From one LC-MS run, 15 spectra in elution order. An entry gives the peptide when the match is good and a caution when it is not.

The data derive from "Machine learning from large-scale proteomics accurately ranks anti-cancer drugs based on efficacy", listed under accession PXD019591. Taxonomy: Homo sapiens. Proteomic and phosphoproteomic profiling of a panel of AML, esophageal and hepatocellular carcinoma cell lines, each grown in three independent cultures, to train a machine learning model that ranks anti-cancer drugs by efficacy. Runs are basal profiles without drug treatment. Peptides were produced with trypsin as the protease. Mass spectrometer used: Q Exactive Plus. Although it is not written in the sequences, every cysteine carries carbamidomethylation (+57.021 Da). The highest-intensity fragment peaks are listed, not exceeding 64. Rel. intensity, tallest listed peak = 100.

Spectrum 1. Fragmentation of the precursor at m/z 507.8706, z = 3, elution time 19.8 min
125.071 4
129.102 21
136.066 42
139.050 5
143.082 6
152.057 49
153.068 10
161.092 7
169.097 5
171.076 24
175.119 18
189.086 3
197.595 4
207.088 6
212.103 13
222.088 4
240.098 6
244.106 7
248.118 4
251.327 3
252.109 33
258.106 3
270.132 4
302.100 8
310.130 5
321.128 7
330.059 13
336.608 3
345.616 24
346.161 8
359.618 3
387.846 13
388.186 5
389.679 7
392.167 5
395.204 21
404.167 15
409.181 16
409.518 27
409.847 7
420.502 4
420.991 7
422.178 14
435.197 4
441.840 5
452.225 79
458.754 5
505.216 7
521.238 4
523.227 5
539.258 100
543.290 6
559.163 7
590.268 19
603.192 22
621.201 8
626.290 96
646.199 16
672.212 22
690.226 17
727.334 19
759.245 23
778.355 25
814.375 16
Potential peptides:
1. HNS(ph)TTSSTSSGGYR: very likely, 85%
2. HNST(ph)TSSTSSGGYR: long shot, 10%
Formula: C56H89N20O28P | Monoisotopic mass: 1520.5893 Da | Intensity explained: 53% | From protein: Abl interactor 1 (ABI1, Q8IZP0) | Protein positions: 321-334 | Protein's organism: Homo sapiens | Order not fixed by the main ion series: H1-N2, S3-T5, G12-Y13
Fragment matches (first sequence):
m/z 161.092: internal TS-28
m/z 171.076: internal TS-18
m/z 175.119: y1
m/z 189.086: internal TS
m/z 252.109: b2
m/z 270.132: y5^2
m/z 302.100: b5-18^2
m/z 321.128: b3-98
m/z 345.616: b6-18^2
m/z 395.204: y3
m/z 422.178: b4-98
m/z 435.197: y4-17
m/z 452.225: y4
m/z 523.227: b5-98
m/z 539.258: y5
m/z 603.192: b5-18
m/z 621.201: b5
m/z 626.290: y6
m/z 690.226: b6-18
m/z 727.334: y7
m/z 814.375: y8

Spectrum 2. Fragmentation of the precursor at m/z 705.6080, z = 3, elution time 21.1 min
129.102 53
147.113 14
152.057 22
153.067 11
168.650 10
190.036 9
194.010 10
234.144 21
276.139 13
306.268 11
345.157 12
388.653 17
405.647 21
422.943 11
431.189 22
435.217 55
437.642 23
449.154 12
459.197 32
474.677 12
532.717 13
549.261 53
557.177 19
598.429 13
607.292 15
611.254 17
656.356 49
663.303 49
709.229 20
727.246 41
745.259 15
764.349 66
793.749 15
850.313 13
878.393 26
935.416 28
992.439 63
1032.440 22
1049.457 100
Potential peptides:
1. KM(ox)S(ph)GGSTM(ox)SSGGGNTNNSNSK: very likely, 95%
Formula: C74H128N27O39PS2 | Monoisotopic mass: 2113.8042 Da | Intensity explained: 71% | From protein: LIM domain-binding protein 1 (LDB1, Q86U70) | Protein positions: 300-320 | Protein's organism: Homo sapiens | Order not fixed by the main ion series: K1-M2, S3-G5, S6-T7, M8-S10, S18-N19
Fragment matches:
m/z 129.102: y1-18
m/z 147.113: y1
m/z 234.144: y2
m/z 276.139: b2
m/z 345.157: b3-98
m/z 431.189: y8-17^2
m/z 435.217: y4
m/z 437.642: b8-18^2
m/z 459.197: b5-98
m/z 549.261: y5
m/z 557.177: b5
m/z 663.303: y6
m/z 727.246: b7-18
m/z 745.259: b7
m/z 764.349: y7
m/z 878.393: y8
m/z 935.416: y9
m/z 992.439: y10
m/z 1032.440: y11-17
m/z 1049.457: y11

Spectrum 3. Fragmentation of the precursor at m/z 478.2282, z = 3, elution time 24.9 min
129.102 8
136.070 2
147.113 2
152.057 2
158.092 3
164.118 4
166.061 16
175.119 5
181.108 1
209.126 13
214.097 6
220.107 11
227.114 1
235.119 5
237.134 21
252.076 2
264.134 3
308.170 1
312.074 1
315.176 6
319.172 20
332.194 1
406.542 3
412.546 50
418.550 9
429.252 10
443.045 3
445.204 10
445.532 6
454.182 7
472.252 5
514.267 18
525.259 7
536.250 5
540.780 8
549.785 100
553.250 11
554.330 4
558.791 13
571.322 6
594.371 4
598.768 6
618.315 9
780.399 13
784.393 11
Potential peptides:
1. VHASRPAS(ph)LDSGR: very likely, 85%
2. VHAS(ph)RPASLDSGR: long shot, 10%
Formula: C55H94N21O22P | Monoisotopic mass: 1431.6620 Da | Intensity explained: 46% | From protein: Girdin (CCDC88A, Q3V6T2) | Protein positions: 1580-1592 | Protein's organism: Homo sapiens | Order not fixed by the main ion series: S4-D10, S11-G12
Fragment matches (first sequence):
m/z 158.092: y1-17
m/z 175.119: y1
m/z 237.134: b2
m/z 308.170: b3
m/z 315.176: internal ASR
m/z 319.172: y3
m/z 445.204: y12^3
m/z 514.267: y10-98^2
m/z 549.785: y11-98^2
m/z 598.768: y11^2
m/z 618.315: y12-98^2
m/z 784.393: y8-98

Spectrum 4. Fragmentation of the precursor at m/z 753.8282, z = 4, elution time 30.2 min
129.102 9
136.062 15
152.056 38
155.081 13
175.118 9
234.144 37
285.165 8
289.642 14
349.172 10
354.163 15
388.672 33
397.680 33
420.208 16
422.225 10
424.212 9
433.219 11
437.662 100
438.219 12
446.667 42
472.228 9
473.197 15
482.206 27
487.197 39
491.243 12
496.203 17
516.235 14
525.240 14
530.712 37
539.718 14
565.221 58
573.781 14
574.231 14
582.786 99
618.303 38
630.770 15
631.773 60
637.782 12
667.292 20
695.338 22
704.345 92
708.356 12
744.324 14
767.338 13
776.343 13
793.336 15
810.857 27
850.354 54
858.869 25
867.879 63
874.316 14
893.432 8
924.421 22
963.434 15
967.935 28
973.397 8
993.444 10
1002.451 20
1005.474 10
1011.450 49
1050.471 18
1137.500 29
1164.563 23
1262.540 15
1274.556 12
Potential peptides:
1. RQHS(ph)SESVSSINSATSHSSIGSGNDADSK: toss-up, 55%
2. RQHSS(ph)ESVSSINSATSHSSIGSGNDADSK: toss-up, 40%
From protein: Neuron navigator 3 (NAV3, Q8IVL0) | Protein positions: 1666-1694 | Protein's organism: Homo sapiens
Fragment matches (first sequence):
m/z 129.102: y1-18
m/z 234.144: y2
m/z 285.165: b2
m/z 289.642: b5-98^2
m/z 349.172: y3
m/z 354.163: b6-98^2
m/z 397.680: b7-98^2
m/z 420.208: y4
m/z 422.225: b3
m/z 437.662: b7-18^2
m/z 446.667: b7^2
m/z 487.197: b8-18^2
m/z 491.243: b4-98
m/z 496.203: b8^2
m/z 530.712: b9-18^2
m/z 539.718: b9^2
m/z 574.231: b10-18^2
m/z 630.770: b11-18^2
m/z 637.782: y13^2
m/z 767.338: y16^2
m/z 793.336: y8
m/z 810.857: y17^2
m/z 850.354: y9
m/z 858.869: y18-18^2
m/z 867.879: y18^2
m/z 874.316: b7-18
m/z 924.421: y19^2
m/z 963.434: y10
m/z 967.935: y20^2
m/z 1002.451: y21-18^2
m/z 1011.450: y21^2
m/z 1050.471: y11
m/z 1137.500: y12
m/z 1274.556: y13

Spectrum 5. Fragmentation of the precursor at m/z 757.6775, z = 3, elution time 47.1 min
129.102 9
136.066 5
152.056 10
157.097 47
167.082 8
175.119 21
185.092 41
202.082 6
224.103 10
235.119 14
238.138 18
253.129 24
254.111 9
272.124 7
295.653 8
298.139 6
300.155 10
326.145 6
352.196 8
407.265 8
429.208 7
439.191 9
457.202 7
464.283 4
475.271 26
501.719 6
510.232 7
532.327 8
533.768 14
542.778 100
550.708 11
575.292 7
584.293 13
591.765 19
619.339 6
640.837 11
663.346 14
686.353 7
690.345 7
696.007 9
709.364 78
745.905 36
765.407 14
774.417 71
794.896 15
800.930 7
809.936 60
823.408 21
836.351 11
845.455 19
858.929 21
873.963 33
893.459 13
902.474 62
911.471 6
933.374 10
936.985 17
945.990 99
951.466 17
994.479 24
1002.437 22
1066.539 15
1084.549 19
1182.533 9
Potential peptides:
1. SPSGGAAGPLLT(ph)PS(ph)QSLDGSRR: toss-up, 50%
2. SPSGGAAGPLLT(ph)PSQS(ph)LDGSRR: long shot, 35%
From protein: BTB/POZ domain-containing protein KCTD12 (KCTD12, Q96CX2) | Protein positions: 185-206 | Protein's organism: Homo sapiens
Fragment matches (first sequence):
m/z 157.097: a2
m/z 167.082: b2-18
m/z 175.119: y1
m/z 185.092: b2
m/z 202.082: internal SGG
m/z 238.138: y4^2
m/z 254.111: b3-18
m/z 272.124: b3
m/z 295.653: y5^2
m/z 352.196: y6^2
m/z 429.208: a6
m/z 439.191: b6-18
m/z 457.202: b6
m/z 475.271: y4
m/z 510.232: b7-18
m/z 542.778: y10-98^2
m/z 591.765: y10^2
m/z 686.353: y6-17
m/z 794.896: y14-98^2
m/z 823.408: y15-98^2
m/z 858.929: y16-98^2
m/z 951.466: y19-98^2
m/z 1084.549: y10-98
m/z 1182.533: y10

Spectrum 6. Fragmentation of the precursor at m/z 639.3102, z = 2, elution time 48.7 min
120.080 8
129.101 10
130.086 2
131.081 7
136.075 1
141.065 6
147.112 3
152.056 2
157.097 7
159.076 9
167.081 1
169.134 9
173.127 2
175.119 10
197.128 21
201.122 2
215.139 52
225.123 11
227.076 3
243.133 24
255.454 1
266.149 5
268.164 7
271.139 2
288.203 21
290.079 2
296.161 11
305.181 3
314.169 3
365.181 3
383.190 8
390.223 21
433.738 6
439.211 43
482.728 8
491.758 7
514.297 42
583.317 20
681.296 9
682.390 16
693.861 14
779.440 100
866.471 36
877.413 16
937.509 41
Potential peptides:
1. ELASPVS(ph)PELR: near certain, 99%
Formula: C52H89N14O21P | Monoisotopic mass: 1276.6064 Da | Intensity explained: 87% | From protein: E3 ubiquitin-protein ligase UBR4 (UBR4, Q5T4S7) | Protein positions: 175-185 | Protein's organism: Homo sapiens | Order not fixed by the main ion series: E1-L2, P5-V6, P8-E9
Fragment matches:
m/z 131.081: internal AS-28
m/z 141.065: internal AS-18
m/z 159.076: internal AS
m/z 169.134: internal PV-28
m/z 175.119: y1
m/z 197.128: internal PV
m/z 215.139: a2
m/z 225.123: b2-18
m/z 243.133: b2
m/z 288.203: y2
m/z 296.161: b3-18
m/z 314.169: b3
m/z 383.190: b4-18
m/z 390.223: y7-98^2
m/z 433.738: y8-98^2
m/z 439.211: y7^2
m/z 482.728: y8^2
m/z 514.297: y4
m/z 583.317: y5-98
m/z 681.296: y5
m/z 682.390: y6-98
m/z 779.440: y7-98
m/z 866.471: y8-98
m/z 877.413: y7
m/z 937.509: y9-98

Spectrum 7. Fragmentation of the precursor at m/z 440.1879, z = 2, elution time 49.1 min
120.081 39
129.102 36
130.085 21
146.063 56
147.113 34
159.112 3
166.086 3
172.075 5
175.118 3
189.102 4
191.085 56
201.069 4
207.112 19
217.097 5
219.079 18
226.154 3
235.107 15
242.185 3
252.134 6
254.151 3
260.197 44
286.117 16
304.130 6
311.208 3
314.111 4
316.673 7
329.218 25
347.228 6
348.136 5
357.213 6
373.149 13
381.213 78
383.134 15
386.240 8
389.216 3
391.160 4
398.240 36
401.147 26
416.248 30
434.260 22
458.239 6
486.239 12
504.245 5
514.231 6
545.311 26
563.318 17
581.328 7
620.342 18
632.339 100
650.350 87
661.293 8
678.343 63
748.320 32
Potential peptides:
1. MSFS(ph)SLK: toss-up, 55%
2. MS(ph)FSSLK: long shot, 30%
3. MSFSS(ph)LK: long shot, 10%
From protein: Merlin (NF2, P35240) | Protein positions: 9-15 | Protein's organism: Homo sapiens
Fragment matches (first sequence):
m/z 120.081: imm F
m/z 129.102: y1-18
m/z 130.085: y1-17
m/z 147.113: y1
m/z 191.085: a2
m/z 201.069: b2-18
m/z 207.112: internal SF-28
m/z 217.097: internal SF-18
m/z 219.079: b2
m/z 235.107: internal SF
m/z 242.185: y2-18
m/z 260.197: y2
m/z 329.218: y3-18
m/z 347.228: y3
m/z 348.136: b3-18
m/z 416.248: y4-98
m/z 514.231: y4
m/z 563.318: y5-98
m/z 650.350: y6-98
m/z 661.293: y5
m/z 748.320: y6

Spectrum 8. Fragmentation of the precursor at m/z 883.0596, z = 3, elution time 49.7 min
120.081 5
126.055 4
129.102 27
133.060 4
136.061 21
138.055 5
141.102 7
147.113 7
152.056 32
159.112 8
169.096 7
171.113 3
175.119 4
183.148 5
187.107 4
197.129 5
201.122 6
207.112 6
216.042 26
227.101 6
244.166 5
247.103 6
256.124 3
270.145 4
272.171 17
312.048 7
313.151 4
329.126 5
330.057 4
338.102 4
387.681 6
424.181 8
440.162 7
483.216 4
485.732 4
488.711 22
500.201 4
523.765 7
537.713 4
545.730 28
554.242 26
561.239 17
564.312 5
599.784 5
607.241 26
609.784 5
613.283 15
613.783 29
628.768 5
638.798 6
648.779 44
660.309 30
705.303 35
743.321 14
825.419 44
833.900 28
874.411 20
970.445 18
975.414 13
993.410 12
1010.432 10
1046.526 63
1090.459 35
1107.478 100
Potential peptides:
1. APTDDDKNIY(ph)LTLPPNDHVNSNN: very likely, 85%
2. APTDDDKNIYLT(ph)LPPNDHVNSNN: long shot, 5%
Formula: C109H168N31O44P | Monoisotopic mass: 2646.1599 Da | Intensity explained: 44% | Order not fixed by the main ion series: A1-P2, D6-K7, N8-I9, L11-L13, P15-S21
Fragment matches (first sequence):
m/z 133.060: y1
m/z 141.102: a2
m/z 169.096: b2
m/z 216.042: imm Y(ph)
m/z 247.103: y2
m/z 270.145: b3
m/z 424.181: internal PPND
m/z 485.732: b9^2
m/z 500.201: b5
m/z 545.730: y10-17^2
m/z 554.242: y10^2
m/z 561.239: internal PPNDH
m/z 607.241: b10^2
m/z 660.309: internal PPNDHV
m/z 705.303: b12-18^2
m/z 743.321: b7
m/z 970.445: b9
m/z 993.410: y9-17
m/z 1010.432: y9
m/z 1090.459: y10-17
m/z 1107.478: y10

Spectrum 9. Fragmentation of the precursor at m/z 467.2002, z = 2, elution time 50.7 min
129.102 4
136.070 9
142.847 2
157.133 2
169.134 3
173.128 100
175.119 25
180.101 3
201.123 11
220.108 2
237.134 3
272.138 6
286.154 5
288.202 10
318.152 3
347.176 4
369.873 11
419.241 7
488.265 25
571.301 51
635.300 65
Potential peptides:
1. SLM(ox)S(ph)MIR: near certain, 99%
Formula: C34H65N10O14PS2 | Monoisotopic mass: 932.3861 Da | Intensity explained: 70% | From protein: Shootin-1 (SHTN1, A0MZ66) | Protein positions: 372-378 | Protein's organism: Homo sapiens | Order not fixed by the main ion series: S1-L2, M3-S4
Fragment matches:
m/z 173.128: a2
m/z 175.119: y1
m/z 201.123: b2
m/z 288.202: y2
m/z 318.152: y5-98^2
m/z 419.241: y3
m/z 488.265: y4-98
m/z 635.300: y5-98

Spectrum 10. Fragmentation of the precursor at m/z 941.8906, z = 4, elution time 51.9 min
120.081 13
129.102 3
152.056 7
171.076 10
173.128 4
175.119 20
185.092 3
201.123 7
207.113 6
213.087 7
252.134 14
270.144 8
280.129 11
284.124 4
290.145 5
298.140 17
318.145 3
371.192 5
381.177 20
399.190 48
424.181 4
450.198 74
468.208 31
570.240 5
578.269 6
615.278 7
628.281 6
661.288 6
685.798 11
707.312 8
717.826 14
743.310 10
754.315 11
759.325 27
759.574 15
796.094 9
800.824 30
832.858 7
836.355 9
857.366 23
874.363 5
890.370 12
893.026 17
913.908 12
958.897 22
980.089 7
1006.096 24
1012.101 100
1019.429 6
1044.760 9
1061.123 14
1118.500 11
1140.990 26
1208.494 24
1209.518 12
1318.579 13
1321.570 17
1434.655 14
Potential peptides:
1. (pyro)-QSVTSFPDADAFHHQVHDDDLLS(ph)SSEEECKDR: likely, 65%
2. (pyro)-QSVTSFPDADAFHHQVHDDDLLSSS(ph)EEECKDR: long shot, 15%
3. (pyro)-QSVTSFPDADAFHHQVHDDDLLSS(ph)SEEECKDR: long shot, 15%
From protein: Emerin (EMD, P50402) | Protein positions: 119-150 | Protein's organism: Homo sapiens
Fragment matches (first sequence):
m/z 120.081: imm F
m/z 171.076: a2
m/z 173.128: internal VT-28
m/z 175.119: y1
m/z 185.092: internal PD-28
m/z 201.123: internal VT
m/z 213.087: internal PD
m/z 270.144: a3
m/z 280.129: b3-18
m/z 284.124: internal PDA
m/z 290.145: y2
m/z 298.140: b3
m/z 371.192: a4
m/z 381.177: b4-18
m/z 399.190: b4
m/z 468.208: b5-18
m/z 570.240: y9^2
m/z 578.269: y4
m/z 615.278: b6-18
m/z 661.288: y11-98^2
m/z 707.312: y5
m/z 717.826: y12-98^2
m/z 832.858: y14-98^2
m/z 836.355: y6
m/z 890.370: y15-98^2
m/z 958.897: y16-98^2
m/z 1044.760: y26^3
m/z 1140.990: y19-98^2
m/z 1208.494: y10-98
m/z 1209.518: y20-98^2
m/z 1318.579: y22-98^2
m/z 1321.570: y11-98
m/z 1434.655: y12-98

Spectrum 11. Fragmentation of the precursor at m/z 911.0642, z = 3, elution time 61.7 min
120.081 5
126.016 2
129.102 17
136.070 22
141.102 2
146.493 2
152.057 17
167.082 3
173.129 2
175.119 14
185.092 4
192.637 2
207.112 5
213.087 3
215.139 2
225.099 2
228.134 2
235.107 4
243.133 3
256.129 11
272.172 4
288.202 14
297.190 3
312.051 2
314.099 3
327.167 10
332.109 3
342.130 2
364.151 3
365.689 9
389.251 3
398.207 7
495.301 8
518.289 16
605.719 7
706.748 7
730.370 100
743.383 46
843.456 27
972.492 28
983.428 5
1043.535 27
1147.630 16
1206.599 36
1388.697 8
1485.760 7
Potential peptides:
1. SHLS(ph)ESCSIESDIYAEIPDETLR: long shot, 35%
2. SHLSES(ph)CSIESDIYAEIPDETLR: long shot, 25%
3. SHLSESCS(ph)IESDIYAEIPDETLR: long shot, 20%
4. S(ph)HLSESCSIESDIYAEIPDETLR: long shot, 10%
From protein: Protein-tyrosine kinase 2-beta (PTK2B, Q14289) | Protein positions: 389-411 | Protein's organism: Homo sapiens
Fragment matches (first sequence):
m/z 175.119: y1
m/z 185.092: internal PD-28
m/z 207.112: internal YA-28
m/z 213.087: internal PD
m/z 215.139: internal TL
m/z 225.099: b2
m/z 235.107: internal YA
m/z 243.133: internal IE
m/z 288.202: y2
m/z 314.099: internal ESD-18
m/z 332.109: internal ESD
m/z 342.130: internal PDE
m/z 364.151: internal YAE
m/z 365.689: y6^2
m/z 389.251: y3
m/z 518.289: y4
m/z 605.719: b10^2
m/z 706.748: b12^2
m/z 730.370: y6
m/z 843.456: y7
m/z 972.492: y8
m/z 983.428: b9-98
m/z 1043.535: y9
m/z 1206.599: y10

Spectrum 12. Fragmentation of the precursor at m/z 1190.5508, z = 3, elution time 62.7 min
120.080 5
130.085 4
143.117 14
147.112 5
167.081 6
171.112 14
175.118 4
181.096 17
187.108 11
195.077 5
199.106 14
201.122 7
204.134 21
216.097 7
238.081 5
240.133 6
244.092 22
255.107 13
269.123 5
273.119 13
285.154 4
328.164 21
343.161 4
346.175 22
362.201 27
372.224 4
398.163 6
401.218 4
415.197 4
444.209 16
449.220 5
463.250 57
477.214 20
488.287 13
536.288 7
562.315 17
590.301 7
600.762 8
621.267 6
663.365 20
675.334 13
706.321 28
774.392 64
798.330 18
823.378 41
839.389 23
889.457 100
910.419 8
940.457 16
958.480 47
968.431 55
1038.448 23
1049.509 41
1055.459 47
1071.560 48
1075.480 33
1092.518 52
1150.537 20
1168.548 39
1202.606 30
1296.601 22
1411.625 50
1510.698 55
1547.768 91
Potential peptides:
1. GISEDSHLESLQDVGQSAAPTFMIS(ph)PETVTGTGK: near certain, 99%
Formula: C148H238N39O59PS | Monoisotopic mass: 3568.6280 Da | Intensity explained: 83% | From protein: Microtubule-associated protein 4 (MAP4, P27816) | Protein positions: 600-633 | Protein's organism: Homo sapiens | Order not fixed by the main ion series: G1-I2, S3-L8, G15-A19, P20-S25, P26-E27, G31-T32
Fragment matches:
m/z 120.080: imm F
m/z 130.085: y1-17
m/z 143.117: a2
m/z 147.112: y1
m/z 171.112: b2
m/z 181.096: internal PT-18
m/z 187.108: y2-17
m/z 199.106: internal PT
m/z 201.122: internal IS
m/z 204.134: y2
m/z 216.097: internal QS
m/z 240.133: b3-18
m/z 244.092: internal QD
m/z 255.107: internal GQS-18
m/z 273.119: internal GQS
m/z 285.154: internal VGQ
m/z 328.164: internal PTF-18
m/z 343.161: internal QDV
m/z 346.175: internal PTF
m/z 362.201: y4
m/z 444.209: internal SLQD
m/z 463.250: y5
m/z 477.214: internal PTFM
m/z 536.288: y11-98^2
m/z 562.315: y6
m/z 590.301: internal PTFMI
m/z 663.365: y7
m/z 675.334: y13-98^2
m/z 706.321: b13^2
m/z 774.392: y8-18
m/z 823.378: y15^2
m/z 839.389: b8
m/z 889.457: y9
m/z 958.480: y10-98
m/z 968.431: b9
m/z 1038.448: y10-18
m/z 1055.459: b10
m/z 1071.560: y11-98
m/z 1150.537: b11-18
m/z 1168.548: b11
m/z 1202.606: y12-98
m/z 1296.601: b12
m/z 1411.625: b13
m/z 1510.698: b14
m/z 1547.768: y15-98

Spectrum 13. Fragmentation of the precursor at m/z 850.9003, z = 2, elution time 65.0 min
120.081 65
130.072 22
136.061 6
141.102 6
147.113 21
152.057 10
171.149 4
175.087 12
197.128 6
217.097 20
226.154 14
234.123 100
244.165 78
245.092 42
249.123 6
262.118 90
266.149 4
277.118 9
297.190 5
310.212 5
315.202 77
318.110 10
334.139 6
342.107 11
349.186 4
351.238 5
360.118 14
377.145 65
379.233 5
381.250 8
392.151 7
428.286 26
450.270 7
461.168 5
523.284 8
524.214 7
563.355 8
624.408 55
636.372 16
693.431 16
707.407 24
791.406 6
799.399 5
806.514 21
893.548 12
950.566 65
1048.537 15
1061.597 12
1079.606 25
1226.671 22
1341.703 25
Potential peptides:
1. NFDFEGSLS(ph)PVIAPK: near certain, 99%
Formula: C75H114N17O26P | Monoisotopic mass: 1699.7859 Da | Intensity explained: 81% | From protein: Anaphase-promoting complex subunit 1 (ANAPC1, Q9H1A4) | Protein positions: 680-694 | Protein's organism: Homo sapiens | Order not fixed by the main ion series: N1-F2, G6-L8, P10-V11
Fragment matches:
m/z 120.081: imm F
m/z 147.113: y1
m/z 197.128: internal PV
m/z 226.154: y2-18
m/z 234.123: a2
m/z 244.165: y2
m/z 245.092: b2-17
m/z 249.123: internal FE-28
m/z 262.118: b2
m/z 277.118: internal FE
m/z 297.190: y3-18
m/z 310.212: internal PVI
m/z 315.202: y3
m/z 334.139: internal FEG
m/z 360.118: b3-17
m/z 377.145: b3
m/z 381.250: internal PVIA
m/z 428.286: y4
m/z 524.214: b4
m/z 624.408: y6
m/z 693.431: y7-98
m/z 791.406: y7
m/z 806.514: y8-98
m/z 893.548: y9-98
m/z 950.566: y10-98
m/z 1048.537: y10
m/z 1079.606: y11-98
m/z 1226.671: y12-98
m/z 1341.703: y13-98

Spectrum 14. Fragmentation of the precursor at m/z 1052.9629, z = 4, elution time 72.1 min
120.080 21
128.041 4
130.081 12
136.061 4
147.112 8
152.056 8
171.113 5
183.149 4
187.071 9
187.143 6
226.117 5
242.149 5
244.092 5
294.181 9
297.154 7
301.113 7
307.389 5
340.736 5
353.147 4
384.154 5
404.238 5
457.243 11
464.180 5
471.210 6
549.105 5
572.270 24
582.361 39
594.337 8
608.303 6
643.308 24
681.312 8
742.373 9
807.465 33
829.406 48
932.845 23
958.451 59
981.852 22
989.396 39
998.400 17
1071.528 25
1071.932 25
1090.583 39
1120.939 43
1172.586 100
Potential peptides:
1. DQGSRHDSEQDNS(ph)DNNTIFVQGLGENVTIESVADYFK: long shot, 35%
2. DQGSRHDS(ph)EQDNSDNNTIFVQGLGENVTIESVADYFK: long shot, 25%
3. DQGS(ph)RHDSEQDNSDNNTIFVQGLGENVTIESVADYFK: long shot, 20%
4. DQGSRHDSEQDNSDNNT(ph)IFVQGLGENVTIESVADYFK: long shot, 10%
From protein: RNA-binding protein FUS (FUS, P35637) | Protein positions: 270-306 | Protein's organism: Homo sapiens
Fragment matches (first sequence):
m/z 120.080: imm F
m/z 147.112: y1
m/z 171.113: internal GL
m/z 187.071: internal GE
m/z 244.092: b2
m/z 294.181: y2
m/z 301.113: b3
m/z 457.243: y3
m/z 471.210: y8-17^2
m/z 572.270: y4
m/z 643.308: y5
m/z 681.312: b6
m/z 742.373: y6
m/z 829.406: y7
m/z 958.451: y8
m/z 981.852: b17-18^2
m/z 998.400: b18-98^2
m/z 1071.528: y9
m/z 1071.932: b19-98^2
m/z 1172.586: y10

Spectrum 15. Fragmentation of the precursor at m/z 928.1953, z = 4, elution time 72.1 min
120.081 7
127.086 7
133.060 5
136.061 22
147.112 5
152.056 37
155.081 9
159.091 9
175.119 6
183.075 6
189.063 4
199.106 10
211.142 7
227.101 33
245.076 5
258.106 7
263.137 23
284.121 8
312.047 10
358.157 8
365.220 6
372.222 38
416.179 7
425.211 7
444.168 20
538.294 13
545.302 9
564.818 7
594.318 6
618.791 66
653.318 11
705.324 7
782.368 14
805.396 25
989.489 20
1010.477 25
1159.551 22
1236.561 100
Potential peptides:
1. AQDEIPALS(ph)VSRPQTGLSFLGPEPEDLEDLYSR: long shot, 30%
2. AQDEIPALSVS(ph)RPQTGLSFLGPEPEDLEDLYSR: long shot, 25%
3. AQDEIPALSVSRPQTGLS(ph)FLGPEPEDLEDLYSR: long shot, 25%
4. AQDEIPALSVSRPQT(ph)GLSFLGPEPEDLEDLYSR: long shot, 10%
From protein: 26S proteasome regulatory subunit 6B (PSMC4, P43686) | Protein positions: 11-43 | Protein's organism: Homo sapiens
Fragment matches (first sequence):
m/z 120.081: imm F
m/z 127.086: internal GP-28
m/z 155.081: internal GP
m/z 175.119: y1
m/z 183.075: b2-17
m/z 199.106: internal PE-28
m/z 211.142: internal IP
m/z 227.101: internal PE
m/z 245.076: internal DE
m/z 284.121: internal GPE
m/z 358.157: internal DEI
m/z 425.211: y3
m/z 444.168: b4
m/z 538.294: y4
m/z 618.791: y10^2
m/z 653.318: y5
m/z 782.368: y6
m/z 1010.477: y8
m/z 1236.561: y10